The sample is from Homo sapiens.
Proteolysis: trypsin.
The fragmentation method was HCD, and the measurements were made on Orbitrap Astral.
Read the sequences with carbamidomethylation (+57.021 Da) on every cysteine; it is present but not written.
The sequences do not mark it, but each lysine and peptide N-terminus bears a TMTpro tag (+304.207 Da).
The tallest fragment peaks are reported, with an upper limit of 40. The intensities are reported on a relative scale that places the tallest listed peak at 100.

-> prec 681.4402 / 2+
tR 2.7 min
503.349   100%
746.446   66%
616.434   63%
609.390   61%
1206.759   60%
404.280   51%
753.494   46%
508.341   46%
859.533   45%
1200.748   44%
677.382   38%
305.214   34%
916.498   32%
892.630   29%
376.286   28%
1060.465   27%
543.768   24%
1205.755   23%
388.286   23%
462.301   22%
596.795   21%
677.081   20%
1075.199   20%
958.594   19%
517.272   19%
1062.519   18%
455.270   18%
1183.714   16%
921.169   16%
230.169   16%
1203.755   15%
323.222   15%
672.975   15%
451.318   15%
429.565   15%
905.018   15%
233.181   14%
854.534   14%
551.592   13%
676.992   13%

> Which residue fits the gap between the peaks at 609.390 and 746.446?
Subtraction gives 137.056, which matches the residue mass of histidine (H) (137.059).

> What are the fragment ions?
451.318,y1
508.341,y2
609.390,y3
746.446,y4
859.533,y5
958.594,y6
404.280,b1
503.349,b2
616.434,b3
753.494,b4
854.534,b5
376.286,a1
305.214,whole tag

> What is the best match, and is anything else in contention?
1. VVLHTGK (0.99)